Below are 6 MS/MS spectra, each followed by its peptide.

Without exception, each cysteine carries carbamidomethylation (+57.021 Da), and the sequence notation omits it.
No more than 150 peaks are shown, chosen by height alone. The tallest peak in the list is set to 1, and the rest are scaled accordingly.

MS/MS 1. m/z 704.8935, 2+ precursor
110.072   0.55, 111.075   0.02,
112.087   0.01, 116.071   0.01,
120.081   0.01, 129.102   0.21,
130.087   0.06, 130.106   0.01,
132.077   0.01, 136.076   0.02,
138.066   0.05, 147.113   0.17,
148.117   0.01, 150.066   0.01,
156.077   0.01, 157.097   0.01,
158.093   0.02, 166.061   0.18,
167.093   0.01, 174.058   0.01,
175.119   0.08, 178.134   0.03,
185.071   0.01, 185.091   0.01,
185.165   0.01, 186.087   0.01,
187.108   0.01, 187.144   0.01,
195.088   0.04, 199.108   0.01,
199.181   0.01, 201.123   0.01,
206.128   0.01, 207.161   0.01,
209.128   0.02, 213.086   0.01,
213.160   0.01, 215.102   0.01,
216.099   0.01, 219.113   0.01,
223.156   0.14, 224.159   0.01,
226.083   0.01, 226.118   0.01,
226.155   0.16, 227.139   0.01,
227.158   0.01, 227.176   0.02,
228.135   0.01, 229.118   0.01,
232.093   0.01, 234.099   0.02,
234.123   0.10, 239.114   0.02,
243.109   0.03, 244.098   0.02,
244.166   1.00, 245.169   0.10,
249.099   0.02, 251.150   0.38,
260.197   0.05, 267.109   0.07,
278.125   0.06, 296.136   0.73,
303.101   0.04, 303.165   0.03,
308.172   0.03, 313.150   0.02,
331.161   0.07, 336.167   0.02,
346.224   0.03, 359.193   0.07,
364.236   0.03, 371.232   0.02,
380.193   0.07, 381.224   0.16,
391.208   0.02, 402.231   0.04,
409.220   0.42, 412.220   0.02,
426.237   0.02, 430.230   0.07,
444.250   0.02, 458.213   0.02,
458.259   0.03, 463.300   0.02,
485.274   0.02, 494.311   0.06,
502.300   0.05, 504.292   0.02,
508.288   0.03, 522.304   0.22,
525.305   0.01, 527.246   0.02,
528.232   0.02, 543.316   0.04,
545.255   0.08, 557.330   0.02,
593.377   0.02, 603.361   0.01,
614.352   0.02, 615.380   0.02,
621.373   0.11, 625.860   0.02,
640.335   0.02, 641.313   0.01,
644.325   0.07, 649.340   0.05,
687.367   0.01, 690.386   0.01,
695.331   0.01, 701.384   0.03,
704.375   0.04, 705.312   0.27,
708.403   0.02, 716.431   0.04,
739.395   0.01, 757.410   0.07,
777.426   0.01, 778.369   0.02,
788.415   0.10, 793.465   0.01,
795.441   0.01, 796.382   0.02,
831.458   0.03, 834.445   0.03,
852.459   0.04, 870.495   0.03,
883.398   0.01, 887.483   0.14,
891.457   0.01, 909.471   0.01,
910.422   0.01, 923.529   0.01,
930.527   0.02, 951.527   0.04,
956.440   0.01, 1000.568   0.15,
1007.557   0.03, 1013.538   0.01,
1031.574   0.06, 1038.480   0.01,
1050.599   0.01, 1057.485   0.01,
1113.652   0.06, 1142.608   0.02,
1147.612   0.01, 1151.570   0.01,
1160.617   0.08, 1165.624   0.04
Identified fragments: 147.113 [y1], 244.166 [y2], 359.193 [y3], 458.259 [y4], 557.330 [y5], 614.352 [y6], 701.384 [y7], 788.415 [y8], 887.483 [y9], 444.250 [y9++], 1000.568 [y10], 1113.652 [y11], 625.860 [y12++], 296.136 [b3], 409.220 [b4], 522.304 [b5], 621.373 [b6], 708.403 [b7], 795.441 [b8], 852.459 [b9], 951.527 [b10], 1050.599 [b11], 1165.624 [b12], 129.102 [y1-H2O], 130.087 [y1-NH3], 226.155 [y2-H2O], 227.139 [y2-NH3], 278.125 [b3-H2O], 391.208 [b4-H2O], 504.292 [b5-H2O], 603.361 [b6-H2O], 777.426 [b8-H2O], 834.445 [b9-H2O], 1147.612 [b12-H2O], 381.224 [a4], 494.311 [a5], 593.377 [a6], 923.529 [a10], 157.097 [int. GV], 167.093 [int. GH-CO], 185.091 [int. DP-CO], 185.165 [int. IV-CO], 187.108 [int. VS], 195.088 [int. GH], 199.181 [int. LI-CO], 213.086 [int. DP], 213.160 [int. IV], 215.102 [int. VD], 223.156 [int. HL-CO], 227.176 [int. LI], 232.093 [int. SSG], 251.150 [int. HL], 308.172 [int. GHL], 331.161 [int. VSSG], 364.236 [int. HLI], 463.300 [int. HLIV], 110.072 [imm(H)], 111.075 [imm(H) isotope], 130.106 [y1-H2O isotope], 148.117 [y1 isotope], 224.159 [int. HL-CO isotope], 227.158 [y2-H2O isotope], 245.169 [y2 isotope]
Proposed sequence: TGHLIVSSGVVDPK (confidence 99%)
Mass error: +0.2 ppm
Bonds covered: 12 of 13

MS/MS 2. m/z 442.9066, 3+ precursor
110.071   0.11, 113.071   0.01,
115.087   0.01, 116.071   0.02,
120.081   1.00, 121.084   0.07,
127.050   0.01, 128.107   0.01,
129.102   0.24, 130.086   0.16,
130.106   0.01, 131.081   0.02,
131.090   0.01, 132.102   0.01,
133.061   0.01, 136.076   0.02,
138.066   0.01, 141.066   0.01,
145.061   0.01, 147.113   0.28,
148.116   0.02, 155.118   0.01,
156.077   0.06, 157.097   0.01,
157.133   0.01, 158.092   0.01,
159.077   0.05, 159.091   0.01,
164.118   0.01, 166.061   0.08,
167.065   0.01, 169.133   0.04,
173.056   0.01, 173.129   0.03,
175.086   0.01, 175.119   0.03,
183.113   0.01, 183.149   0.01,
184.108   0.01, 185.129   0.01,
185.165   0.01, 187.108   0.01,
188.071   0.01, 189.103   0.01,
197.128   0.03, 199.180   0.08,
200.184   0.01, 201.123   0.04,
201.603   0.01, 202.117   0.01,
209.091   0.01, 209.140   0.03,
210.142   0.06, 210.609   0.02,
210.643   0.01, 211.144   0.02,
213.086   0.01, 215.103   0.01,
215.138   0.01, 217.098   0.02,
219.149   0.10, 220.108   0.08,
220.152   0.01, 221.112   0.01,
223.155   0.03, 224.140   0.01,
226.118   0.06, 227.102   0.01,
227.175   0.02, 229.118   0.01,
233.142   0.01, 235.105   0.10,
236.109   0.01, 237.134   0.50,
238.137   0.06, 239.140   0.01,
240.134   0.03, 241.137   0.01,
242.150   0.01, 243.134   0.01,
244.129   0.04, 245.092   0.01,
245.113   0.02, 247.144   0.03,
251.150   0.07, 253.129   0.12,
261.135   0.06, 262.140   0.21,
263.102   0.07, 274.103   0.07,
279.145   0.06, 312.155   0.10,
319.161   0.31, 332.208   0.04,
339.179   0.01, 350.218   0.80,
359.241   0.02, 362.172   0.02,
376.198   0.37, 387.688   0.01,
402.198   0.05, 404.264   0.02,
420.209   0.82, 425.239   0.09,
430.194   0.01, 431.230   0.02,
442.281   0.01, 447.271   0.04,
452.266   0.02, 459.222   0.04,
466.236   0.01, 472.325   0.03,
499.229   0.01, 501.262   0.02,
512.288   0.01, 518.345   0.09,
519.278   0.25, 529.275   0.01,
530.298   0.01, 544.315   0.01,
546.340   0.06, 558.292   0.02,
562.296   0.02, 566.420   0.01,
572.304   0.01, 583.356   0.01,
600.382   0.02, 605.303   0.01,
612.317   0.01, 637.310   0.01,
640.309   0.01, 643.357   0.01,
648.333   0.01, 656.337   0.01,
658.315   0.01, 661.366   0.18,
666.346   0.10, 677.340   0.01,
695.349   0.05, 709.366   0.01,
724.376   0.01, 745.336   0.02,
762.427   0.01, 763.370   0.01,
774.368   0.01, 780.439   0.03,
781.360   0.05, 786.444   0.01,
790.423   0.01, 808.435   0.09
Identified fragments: 147.113 [y1], 262.140 [y2], 319.161 [y3], 420.209 [y4], 210.609 [y4++], 519.278 [y5], 666.346 [y6], 237.134 [b2], 350.218 [b3], 447.271 [b4], 224.140 [b4++], 546.340 [b5], 661.366 [b6], 808.435 [b7], 129.102 [y1-H2O], 130.086 [y1-NH3], 244.129 [y2-H2O], 245.113 [y2-NH3], 402.198 [y4-H2O], 201.603 [y4-H2O++], 501.262 [y5-H2O], 648.333 [y6-H2O], 332.208 [b3-H2O], 643.357 [b6-H2O], 790.423 [b7-H2O], 209.140 [a2], 518.345 [a5], 780.439 [a7], 131.081 [int. TG-CO], 141.066 [int. TG-H2O], 145.061 [int. GD-CO], 159.077 [int. TG], 169.133 [int. PV-CO], 173.056 [int. GD], 173.129 [int. VT-CO], 183.113 [int. VT-H2O], 183.149 [int. LP-CO], 187.108 [int. VD-CO], 197.128 [int. PV], 201.123 [int. VT], 211.144 [int. LP], 215.103 [int. VD], 219.149 [int. FV-CO], 223.155 [int. HL-CO], 247.144 [int. FV], 251.150 [int. HL], 263.102 [int. DF], 274.103 [int. TGD], 312.155 [int. PVD], 362.172 [int. VDF], 425.239 [int. LPVD], 459.222 [int. PVDF], 558.292 [int. PVDFV], 110.071 [imm(H)], 120.081 [imm(F)], 121.084 [imm(F) isotope], 130.106 [y1-H2O isotope], 131.090 [y1-NH3 isotope], 148.116 [y1 isotope], 220.152 [int. FV-CO isotope], 238.137 [b2 isotope], 239.140 [b2 2nd isotope]
Proposed sequence: VHLPVDFVTGDK (confidence 99%)
Mass error: +0.0 ppm
Bonds covered: 10 of 11
Organism: Spodoptera frugiperda

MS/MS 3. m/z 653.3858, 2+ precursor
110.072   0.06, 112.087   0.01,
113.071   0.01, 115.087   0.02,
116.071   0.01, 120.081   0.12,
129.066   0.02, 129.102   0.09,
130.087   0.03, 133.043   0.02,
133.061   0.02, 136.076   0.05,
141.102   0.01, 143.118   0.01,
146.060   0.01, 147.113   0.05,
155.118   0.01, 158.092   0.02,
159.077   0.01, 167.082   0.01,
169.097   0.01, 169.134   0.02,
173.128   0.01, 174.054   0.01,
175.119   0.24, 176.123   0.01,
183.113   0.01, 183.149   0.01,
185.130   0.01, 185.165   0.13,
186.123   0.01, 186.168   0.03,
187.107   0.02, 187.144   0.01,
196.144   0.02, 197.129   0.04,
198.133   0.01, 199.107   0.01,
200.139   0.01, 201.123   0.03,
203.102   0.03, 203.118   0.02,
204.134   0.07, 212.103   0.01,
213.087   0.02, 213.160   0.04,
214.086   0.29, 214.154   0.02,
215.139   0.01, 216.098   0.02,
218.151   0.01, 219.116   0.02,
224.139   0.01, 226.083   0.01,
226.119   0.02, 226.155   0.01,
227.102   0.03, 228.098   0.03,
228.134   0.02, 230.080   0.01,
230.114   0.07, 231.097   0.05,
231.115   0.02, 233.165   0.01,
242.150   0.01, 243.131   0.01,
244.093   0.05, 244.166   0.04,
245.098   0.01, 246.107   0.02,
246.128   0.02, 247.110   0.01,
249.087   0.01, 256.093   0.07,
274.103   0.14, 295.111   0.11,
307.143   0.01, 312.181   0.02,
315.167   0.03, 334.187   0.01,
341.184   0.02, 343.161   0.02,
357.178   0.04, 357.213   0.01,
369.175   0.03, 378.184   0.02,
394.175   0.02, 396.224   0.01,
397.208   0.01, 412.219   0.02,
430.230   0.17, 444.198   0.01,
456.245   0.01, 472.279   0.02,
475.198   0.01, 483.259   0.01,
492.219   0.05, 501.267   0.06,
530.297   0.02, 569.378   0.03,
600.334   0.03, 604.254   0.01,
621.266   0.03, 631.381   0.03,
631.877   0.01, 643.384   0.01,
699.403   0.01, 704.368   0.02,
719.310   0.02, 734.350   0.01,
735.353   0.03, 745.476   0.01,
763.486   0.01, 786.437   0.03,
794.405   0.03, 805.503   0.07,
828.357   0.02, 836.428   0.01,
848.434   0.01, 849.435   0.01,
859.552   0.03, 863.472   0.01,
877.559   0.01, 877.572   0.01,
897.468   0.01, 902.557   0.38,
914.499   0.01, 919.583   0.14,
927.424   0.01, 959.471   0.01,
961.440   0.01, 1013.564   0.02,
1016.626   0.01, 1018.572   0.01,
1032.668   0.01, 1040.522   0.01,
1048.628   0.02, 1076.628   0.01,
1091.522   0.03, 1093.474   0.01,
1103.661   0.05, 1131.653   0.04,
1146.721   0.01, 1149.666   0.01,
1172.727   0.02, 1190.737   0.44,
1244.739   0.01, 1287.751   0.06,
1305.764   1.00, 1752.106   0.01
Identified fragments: 175.119 [y1], 569.378 [y5], 919.583 [y8], 1032.668 [y9], 1190.737 [y11], 274.103 [b3], 1018.572 [b10], 1131.653 [b11], 158.092 [y1-NH3], 805.503 [y7-NH3], 902.557 [y8-NH3], 1172.727 [y11-H2O], 256.093 [b3-H2O], 369.175 [b4-H2O], 246.107 [a3], 1103.661 [a11], 1305.764 [precursor], 112.087 [imm(R-NH3)], 176.123 [y1 isotope]
Proposed sequence: DGTLPPRPALLR (confidence 90%)
Mass error: +0.4 ppm
Bonds covered: 6 of 11
Organism: Spodoptera frugiperda

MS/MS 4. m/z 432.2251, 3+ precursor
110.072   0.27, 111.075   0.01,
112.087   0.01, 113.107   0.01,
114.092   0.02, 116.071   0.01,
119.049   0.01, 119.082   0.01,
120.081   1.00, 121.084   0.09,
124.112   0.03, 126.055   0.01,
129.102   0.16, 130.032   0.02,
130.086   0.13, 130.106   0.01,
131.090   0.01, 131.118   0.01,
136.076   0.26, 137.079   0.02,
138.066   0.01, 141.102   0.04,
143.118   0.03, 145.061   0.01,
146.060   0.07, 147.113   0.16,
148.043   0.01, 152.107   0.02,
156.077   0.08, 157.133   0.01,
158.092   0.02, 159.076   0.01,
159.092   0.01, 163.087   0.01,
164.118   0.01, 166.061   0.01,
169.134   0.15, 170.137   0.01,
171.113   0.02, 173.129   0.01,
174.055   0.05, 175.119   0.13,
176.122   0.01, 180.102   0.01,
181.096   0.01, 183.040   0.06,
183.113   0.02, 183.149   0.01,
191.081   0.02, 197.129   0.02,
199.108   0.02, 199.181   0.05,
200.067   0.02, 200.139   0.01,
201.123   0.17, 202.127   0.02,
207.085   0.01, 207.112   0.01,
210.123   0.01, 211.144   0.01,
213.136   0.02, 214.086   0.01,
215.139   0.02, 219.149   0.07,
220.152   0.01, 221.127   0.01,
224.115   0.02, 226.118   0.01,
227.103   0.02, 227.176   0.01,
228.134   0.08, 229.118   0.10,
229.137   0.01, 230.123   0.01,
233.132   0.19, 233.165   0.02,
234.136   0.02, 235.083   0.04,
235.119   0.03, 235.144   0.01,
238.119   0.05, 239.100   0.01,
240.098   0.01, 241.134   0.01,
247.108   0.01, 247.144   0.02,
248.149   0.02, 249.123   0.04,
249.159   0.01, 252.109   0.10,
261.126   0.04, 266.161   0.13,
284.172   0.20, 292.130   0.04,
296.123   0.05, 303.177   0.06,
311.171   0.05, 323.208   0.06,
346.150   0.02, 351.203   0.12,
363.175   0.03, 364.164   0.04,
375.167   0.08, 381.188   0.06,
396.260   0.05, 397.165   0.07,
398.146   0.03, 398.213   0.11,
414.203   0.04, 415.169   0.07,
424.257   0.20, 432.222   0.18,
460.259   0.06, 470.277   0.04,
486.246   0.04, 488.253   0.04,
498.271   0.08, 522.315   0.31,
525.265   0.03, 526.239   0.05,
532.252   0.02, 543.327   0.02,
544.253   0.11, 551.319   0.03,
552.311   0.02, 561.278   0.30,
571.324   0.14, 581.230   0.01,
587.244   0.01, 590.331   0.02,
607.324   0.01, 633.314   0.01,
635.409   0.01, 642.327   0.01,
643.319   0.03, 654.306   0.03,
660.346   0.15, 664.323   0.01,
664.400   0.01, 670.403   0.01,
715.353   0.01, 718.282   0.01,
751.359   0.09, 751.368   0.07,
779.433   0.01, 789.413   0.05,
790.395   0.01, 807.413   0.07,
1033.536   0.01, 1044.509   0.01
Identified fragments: 147.113 [y1], 284.172 [y2], 398.213 [y3], 561.278 [y4], 660.346 [y5], 807.413 [y6], 261.126 [b2], 375.167 [b4], 488.253 [b5], 129.102 [y1-H2O], 130.086 [y1-NH3], 266.161 [y2-H2O], 381.188 [y3-NH3], 544.253 [y4-NH3], 643.319 [y5-NH3], 790.395 [y6-NH3], 197.129 [b2-CH4SO], 311.171 [b4-CH4SO], 424.257 [b5-CH4SO], 571.324 [b6-CH4SO], 233.132 [a2], 460.259 [a5], 432.222 [precursor+++], 143.118 [int. IG-CO], 171.113 [int. IG], 219.149 [int. FV-CO], 224.115 [int. NH-CO], 228.134 [int. IGG], 247.144 [int. FV], 252.109 [int. NH], 415.169 [int. YNH], 110.072 [imm(H)], 120.081 [imm(F)], 136.076 [imm(Y)], 111.075 [imm(H) isotope], 121.084 [imm(F) isotope], 130.106 [y1-H2O isotope], 131.090 [y1-NH3 isotope], 137.079 [imm(Y) isotope], 220.152 [int. FV-CO isotope], 229.137 [int. IGG isotope], 234.136 [a2 isotope]
Proposed sequence: M[Oxidation]IGGLFVYNHK (confidence 99%)
Mass error: -0.4 ppm
Bonds covered: 8 of 10
Organism: Spodoptera frugiperda

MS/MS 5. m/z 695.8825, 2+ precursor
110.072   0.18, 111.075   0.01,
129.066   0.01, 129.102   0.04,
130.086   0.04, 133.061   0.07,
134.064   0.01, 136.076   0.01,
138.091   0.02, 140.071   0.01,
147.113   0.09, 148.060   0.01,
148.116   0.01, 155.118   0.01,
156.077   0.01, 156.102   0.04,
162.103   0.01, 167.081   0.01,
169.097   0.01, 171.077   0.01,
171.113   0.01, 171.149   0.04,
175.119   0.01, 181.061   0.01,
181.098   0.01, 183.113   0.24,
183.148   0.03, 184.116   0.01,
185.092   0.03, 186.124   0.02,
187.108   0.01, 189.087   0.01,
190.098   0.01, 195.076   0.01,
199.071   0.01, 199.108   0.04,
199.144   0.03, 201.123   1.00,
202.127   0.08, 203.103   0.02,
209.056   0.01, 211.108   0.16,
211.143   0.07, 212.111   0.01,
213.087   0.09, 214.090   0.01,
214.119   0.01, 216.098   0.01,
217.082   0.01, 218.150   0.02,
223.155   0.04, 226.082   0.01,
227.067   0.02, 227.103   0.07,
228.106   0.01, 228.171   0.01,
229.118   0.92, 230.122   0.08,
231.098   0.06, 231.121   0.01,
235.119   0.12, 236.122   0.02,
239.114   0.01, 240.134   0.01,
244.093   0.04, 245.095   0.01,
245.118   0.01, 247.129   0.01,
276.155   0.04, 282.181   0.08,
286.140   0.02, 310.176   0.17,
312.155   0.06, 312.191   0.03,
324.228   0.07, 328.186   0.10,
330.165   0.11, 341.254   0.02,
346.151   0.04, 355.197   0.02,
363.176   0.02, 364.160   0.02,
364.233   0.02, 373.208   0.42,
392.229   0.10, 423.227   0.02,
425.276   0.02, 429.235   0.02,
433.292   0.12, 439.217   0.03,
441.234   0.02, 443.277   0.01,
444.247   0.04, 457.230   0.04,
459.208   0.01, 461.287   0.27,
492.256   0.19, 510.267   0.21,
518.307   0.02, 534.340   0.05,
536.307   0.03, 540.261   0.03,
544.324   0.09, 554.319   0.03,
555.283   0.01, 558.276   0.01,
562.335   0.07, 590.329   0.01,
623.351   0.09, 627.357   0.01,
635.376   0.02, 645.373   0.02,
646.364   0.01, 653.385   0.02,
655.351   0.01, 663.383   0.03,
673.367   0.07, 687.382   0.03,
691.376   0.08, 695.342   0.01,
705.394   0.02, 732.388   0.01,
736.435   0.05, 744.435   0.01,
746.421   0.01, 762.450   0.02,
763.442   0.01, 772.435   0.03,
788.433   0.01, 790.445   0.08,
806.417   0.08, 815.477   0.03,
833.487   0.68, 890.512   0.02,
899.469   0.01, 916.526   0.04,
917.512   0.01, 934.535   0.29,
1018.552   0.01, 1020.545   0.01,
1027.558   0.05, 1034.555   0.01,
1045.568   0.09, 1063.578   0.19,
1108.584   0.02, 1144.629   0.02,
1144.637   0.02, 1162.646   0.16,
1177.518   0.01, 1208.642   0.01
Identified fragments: 147.113 [y1], 276.155 [y2], 373.208 [y3], 510.267 [y4], 623.351 [y5], 736.435 [y6], 833.487 [y7], 934.535 [y8], 1063.578 [y9], 1162.646 [y10], 229.118 [b2], 328.186 [b3], 457.230 [b4], 558.276 [b5], 1018.552 [b9], 129.102 [y1-H2O], 130.086 [y1-NH3], 355.197 [y3-H2O], 492.256 [y4-H2O], 815.477 [y7-H2O], 916.526 [y8-H2O], 917.512 [y8-NH3], 1045.568 [y9-H2O], 1144.637 [y10-H2O], 211.108 [b2-H2O], 310.176 [b3-H2O], 439.217 [b4-H2O], 540.261 [b5-H2O], 201.123 [a2], 429.235 [a4], 171.113 [int. TP-CO], 171.149 [int. VV-CO], 181.098 [int. TP-H2O], 183.148 [int. PL-CO], 199.108 [int. TP], 199.144 [int. VV], 203.103 [int. ET-CO], 211.143 [int. PL], 213.087 [int. ET-H2O], 227.103 [int. PE], 231.098 [int. ET], 235.119 [int. HP], 312.155 [int. VET-H2O], 312.191 [int. TPL], 324.228 [int. PLL], 330.165 [int. VET], 346.151 [int. HPE-H2O], 364.160 [int. HPE], 364.233 [int. LLH], 425.276 [int. TPLL], 441.234 [int. ETPL], 461.287 [int. PLLH], 687.382 [int. PLLHPE], 110.072 [imm(H)], 111.075 [imm(H) isotope], 148.116 [y1 isotope], 202.127 [a2 isotope], 212.111 [b2-H2O isotope], 214.090 [int. ET-H2O isotope], 228.106 [int. PE isotope], 230.122 [b2 isotope], 236.122 [int. HP isotope]
Proposed sequence: EVVETPLLHPEK (confidence 99%)
Mass error: +0.0 ppm
Bonds covered: 10 of 11

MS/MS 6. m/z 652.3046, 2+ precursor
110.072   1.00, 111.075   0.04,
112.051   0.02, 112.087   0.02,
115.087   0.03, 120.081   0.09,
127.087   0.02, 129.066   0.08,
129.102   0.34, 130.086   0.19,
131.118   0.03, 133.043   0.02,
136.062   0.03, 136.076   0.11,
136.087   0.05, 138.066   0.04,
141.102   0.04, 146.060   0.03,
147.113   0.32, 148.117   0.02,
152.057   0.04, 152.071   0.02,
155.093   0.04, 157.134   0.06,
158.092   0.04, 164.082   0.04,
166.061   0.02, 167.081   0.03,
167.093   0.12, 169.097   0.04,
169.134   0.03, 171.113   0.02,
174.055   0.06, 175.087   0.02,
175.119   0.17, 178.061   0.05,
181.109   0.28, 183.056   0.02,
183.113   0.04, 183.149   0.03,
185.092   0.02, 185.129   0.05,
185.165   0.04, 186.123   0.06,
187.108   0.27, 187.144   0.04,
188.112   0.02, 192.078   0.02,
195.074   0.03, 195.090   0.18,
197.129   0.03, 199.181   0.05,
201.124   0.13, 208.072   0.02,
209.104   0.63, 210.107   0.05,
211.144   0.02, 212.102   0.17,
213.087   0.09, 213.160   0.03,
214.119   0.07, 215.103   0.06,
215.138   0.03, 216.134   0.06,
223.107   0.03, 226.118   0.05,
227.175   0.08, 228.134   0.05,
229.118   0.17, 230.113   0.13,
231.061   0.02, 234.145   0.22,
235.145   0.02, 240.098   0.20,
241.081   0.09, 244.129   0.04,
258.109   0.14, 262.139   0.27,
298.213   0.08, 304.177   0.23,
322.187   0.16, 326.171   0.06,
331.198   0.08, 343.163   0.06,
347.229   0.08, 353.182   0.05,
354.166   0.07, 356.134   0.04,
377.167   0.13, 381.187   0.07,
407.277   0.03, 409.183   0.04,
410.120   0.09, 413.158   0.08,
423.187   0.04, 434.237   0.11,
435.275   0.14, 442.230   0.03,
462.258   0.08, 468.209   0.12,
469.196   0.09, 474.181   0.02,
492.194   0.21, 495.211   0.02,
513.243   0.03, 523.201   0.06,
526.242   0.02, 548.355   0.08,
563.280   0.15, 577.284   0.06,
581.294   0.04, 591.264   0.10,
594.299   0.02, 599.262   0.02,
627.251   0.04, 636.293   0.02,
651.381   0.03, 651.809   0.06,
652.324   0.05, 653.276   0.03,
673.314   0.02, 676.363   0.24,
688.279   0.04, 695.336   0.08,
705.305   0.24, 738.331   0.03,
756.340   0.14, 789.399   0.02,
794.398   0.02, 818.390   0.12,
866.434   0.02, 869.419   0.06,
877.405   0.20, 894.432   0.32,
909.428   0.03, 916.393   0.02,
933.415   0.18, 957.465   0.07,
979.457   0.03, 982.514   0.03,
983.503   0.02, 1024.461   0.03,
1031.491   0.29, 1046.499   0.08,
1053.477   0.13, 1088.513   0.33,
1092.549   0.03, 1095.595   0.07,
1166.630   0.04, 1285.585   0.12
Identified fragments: 147.113 [y1], 262.139 [y2], 377.167 [y3], 492.194 [y4], 591.264 [y5], 705.305 [y6], 818.390 [y7], 933.415 [y8], 1046.499 [y9], 258.109 [b2], 129.102 [y1-H2O], 130.086 [y1-NH3], 244.129 [y2-H2O], 474.181 [y4-H2O], 688.279 [y6-NH3], 916.393 [y8-NH3], 240.098 [b2-H2O], 241.081 [b2-NH3], 353.182 [b3-H2O], 354.166 [b3-NH3], 468.209 [b4-H2O], 469.196 [b4-NH3], 581.294 [b5-H2O], 695.336 [b6-H2O], 794.398 [b7-H2O], 909.428 [b8-H2O], 1024.461 [b9-H2O], 230.113 [a2], 343.163 [int. DIN], 442.230 [int. DINV], 148.117 [y1 isotope]
Proposed sequence: QEIDINVDDDK (confidence 99%)
Mass error: +0.5 ppm
Bonds covered: 9 of 10

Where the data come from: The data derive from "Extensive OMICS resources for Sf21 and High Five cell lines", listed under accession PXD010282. Species in the dataset: Spodoptera frugiperda and Trichoplusia ni. Digestion: trypsin. Where isotope peaks gave a fragment's charge, it was converted to its singly charged m/z.